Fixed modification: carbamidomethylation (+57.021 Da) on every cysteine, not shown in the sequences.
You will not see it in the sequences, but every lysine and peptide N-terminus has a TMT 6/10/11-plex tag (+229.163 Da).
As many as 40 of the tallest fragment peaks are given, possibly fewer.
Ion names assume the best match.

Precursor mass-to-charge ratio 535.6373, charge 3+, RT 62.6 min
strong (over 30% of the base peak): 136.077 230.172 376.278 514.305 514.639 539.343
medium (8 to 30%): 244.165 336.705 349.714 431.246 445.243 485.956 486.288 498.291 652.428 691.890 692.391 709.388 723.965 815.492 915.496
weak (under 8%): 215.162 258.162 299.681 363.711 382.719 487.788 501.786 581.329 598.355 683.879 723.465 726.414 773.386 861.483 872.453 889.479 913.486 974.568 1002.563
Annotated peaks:
376.278 → y1+
539.343 → y2+
652.428 → y3+
815.492 → y4+
258.162 → b2++
498.291 → b2-NH3+
598.355 → b3-CH4SO+
726.414 → b4-CH4SO+
773.386 → b4-NH3+
889.479 → b5-CH4SO+
1002.563 → b6-CH4SO+
514.305 → parent-CH4SO+++
136.077 → imm Y
230.172 → intact tag
Sequence: REM[Oxidation]QYLYK
Certainty: 0.99
Modifications: oxidation on M3; Chemical formula: C67[13C]8H119N15[15N]2O19S; Calculated monoisotopic mass: 1603.8798 Da; Mass error: +6.4 ppm; Matched intensity: 43%; Backbone bonds with an ion: 5 of 7; Source protein: Elongation factor P (efp, B8FQ76); Location: 68-75; Precursor neutral mass: 1603.890 Da

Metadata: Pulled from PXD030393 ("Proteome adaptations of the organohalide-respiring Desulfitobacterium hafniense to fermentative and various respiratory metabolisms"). The biological source of the sample is Desulfitobacterium hafniense DCB-2. enzyme=trypsin. MS instrument: Orbitrap Fusion Lumos | fragmentation: HCD.